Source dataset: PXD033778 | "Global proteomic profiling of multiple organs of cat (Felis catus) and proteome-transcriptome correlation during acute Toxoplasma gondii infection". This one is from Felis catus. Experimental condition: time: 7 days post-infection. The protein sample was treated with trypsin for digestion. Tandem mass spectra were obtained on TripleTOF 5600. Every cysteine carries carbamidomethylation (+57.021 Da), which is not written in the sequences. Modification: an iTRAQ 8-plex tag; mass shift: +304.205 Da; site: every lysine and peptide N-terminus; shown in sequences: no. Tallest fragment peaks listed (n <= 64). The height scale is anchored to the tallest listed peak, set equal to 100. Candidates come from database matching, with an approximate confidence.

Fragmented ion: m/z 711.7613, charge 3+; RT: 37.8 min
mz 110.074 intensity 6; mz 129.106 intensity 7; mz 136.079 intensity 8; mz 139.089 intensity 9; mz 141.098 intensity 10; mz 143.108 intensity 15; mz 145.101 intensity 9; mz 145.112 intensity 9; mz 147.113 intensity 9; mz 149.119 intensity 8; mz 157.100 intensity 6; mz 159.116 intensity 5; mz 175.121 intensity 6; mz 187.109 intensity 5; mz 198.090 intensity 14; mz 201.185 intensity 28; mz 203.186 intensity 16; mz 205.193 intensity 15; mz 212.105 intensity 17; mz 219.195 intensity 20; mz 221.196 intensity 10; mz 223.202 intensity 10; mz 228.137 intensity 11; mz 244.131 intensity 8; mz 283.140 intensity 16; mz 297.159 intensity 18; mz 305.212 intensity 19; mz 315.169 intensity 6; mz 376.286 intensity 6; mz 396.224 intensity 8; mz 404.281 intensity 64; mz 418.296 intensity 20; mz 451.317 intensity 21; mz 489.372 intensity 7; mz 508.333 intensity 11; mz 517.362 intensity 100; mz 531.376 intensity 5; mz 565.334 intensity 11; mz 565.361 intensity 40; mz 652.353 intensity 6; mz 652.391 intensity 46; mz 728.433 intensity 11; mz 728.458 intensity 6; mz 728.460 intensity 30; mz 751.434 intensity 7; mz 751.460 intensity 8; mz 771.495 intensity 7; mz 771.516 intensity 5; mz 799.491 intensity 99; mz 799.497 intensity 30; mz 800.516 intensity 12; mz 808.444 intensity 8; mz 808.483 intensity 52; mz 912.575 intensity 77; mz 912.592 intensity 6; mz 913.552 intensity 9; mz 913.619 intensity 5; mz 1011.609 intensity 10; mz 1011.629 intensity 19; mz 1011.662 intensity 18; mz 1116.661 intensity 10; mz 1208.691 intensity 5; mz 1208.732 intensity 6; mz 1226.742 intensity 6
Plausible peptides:
1) VLPNAIVQSVGVSGGK | 0.99
PTMs: only the fixed ones
Elemental formula: C81[13C]14H165N25[15N]2O27
Mass error: -7.4 ppm
Intensity explained: 51%
Bonds covered: 12 of 15
Neutral mass: 2132.262 Da
Residues the ladder does not order: P3-N4, V7-S9
Labelled peaks: int. SV 187.109, int. SVG 244.131, int. PNA 283.140, whole tag 305.212, a1+ 376.286, int. LPNA 396.224, b1+ 404.281, y1+ 451.317, a2+ 489.372, y2+ 508.333, b2+ 517.362, y3+ 565.361, y4+ 652.391, b4+ 728.460, y13-H2O++ 751.434, y5+ 751.460, b5+ 799.497, y6+ 808.483, b6+ 912.575, b9-H2O+ 1208.732, b9+ 1226.742